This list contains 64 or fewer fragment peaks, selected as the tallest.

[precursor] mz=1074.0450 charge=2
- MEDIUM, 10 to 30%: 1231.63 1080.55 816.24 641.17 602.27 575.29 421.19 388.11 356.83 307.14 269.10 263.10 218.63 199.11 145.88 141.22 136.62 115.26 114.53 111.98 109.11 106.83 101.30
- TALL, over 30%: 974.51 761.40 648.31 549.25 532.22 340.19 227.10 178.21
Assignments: y2+ +C(+57.02)K at 307.14; y3+ +N at 421.19; y4+ +Q at 549.25; y5+ +V at 648.31; y6+ +L at 761.40; y8+ +NV at 974.51; b2+ +FD at 263.10; b5+ +LPE at 602.27; y4-NH3+ at 532.22; internal PE-CO at 199.11; internal PE at 227.10; internal LPE at 340.19
Top candidate: FDLPEISNASVNVLVQNC(+57.02)K - 0.99
Mass error: +1.2 ppm; Bond coverage: 8 of 18; Measured neutral mass: 2146.075 Da

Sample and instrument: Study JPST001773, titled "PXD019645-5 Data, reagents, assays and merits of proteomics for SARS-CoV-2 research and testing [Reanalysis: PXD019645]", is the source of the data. Proteolytic enzyme: trypsin. Tandem mass spectra were obtained on Orbitrap Fusion Lumos.